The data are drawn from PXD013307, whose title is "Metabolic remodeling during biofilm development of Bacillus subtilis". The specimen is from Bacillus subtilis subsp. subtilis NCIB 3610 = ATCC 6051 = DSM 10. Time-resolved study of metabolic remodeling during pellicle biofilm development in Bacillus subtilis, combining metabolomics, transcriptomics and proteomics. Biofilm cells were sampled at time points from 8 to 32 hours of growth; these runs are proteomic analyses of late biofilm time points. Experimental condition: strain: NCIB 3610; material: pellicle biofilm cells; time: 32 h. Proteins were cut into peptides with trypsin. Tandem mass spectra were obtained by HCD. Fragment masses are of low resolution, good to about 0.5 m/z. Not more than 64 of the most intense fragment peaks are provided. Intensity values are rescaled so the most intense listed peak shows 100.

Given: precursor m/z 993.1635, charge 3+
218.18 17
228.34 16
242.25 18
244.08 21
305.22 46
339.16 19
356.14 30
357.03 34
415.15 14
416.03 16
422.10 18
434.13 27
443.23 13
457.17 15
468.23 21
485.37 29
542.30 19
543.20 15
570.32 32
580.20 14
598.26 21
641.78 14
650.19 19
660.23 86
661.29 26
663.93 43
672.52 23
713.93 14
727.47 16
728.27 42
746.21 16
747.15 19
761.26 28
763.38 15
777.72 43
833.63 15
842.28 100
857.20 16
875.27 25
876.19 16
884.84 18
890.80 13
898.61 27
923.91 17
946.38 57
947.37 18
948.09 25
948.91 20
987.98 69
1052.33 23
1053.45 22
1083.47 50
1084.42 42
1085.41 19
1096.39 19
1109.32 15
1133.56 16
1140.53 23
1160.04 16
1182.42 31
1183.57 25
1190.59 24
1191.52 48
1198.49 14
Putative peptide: KLNELTSSMQGHQVEIVHANTPEESAK, 0.99
Molecular formula: C125H205N37O45S
Calculated mass: 2976.4611 Da
Precursor error: +2.5 ppm
Cleavages seen: 18 of 26
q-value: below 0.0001
Protein: Probable phosphate butyryltransferase (yqiS, P54530)
Taxon: Bacillus subtilis
Neutral mass: 2976.469 Da
Order not fixed by the main ion series: K1-L2, E4-L5, T6-S7, S8-M9, G11-H12, P22-E23, S25-K27
Marked peaks:
305.22 y(3) +SAK
434.13 y(4) +E
660.23 y(6) +PE
761.26 y(7) +T
875.27 y(8) +N
946.38 y(9) +A
1083.47 y(10) +H
542.30 y(10)++
1182.42 y(11) +V
923.91 y(17)++
987.98 y(18)++ +Q
1096.39 y(20)++ +SM
1190.59 y(22)++ +TS
242.25 b(2) +KL
356.14 b(3) +N
598.26 b(5) +EL
663.93 b(12)++
728.27 b(13)++ +Q
777.72 b(14)++ +V
842.28 b(15)++ +E
898.61 b(16)++ +I
948.09 b(17)++ +V
1109.32 b(20)++ +HAN
1160.04 b(21)++ +T
339.16 b(3)-NH3
580.20 b(5)-H2O
457.17 a(4)
570.32 a(5)
661.29 y(6) M+1
876.19 y(8) M+1
947.37 y(9) M+1
1084.42 y(10) M+1
1183.57 y(11) M+1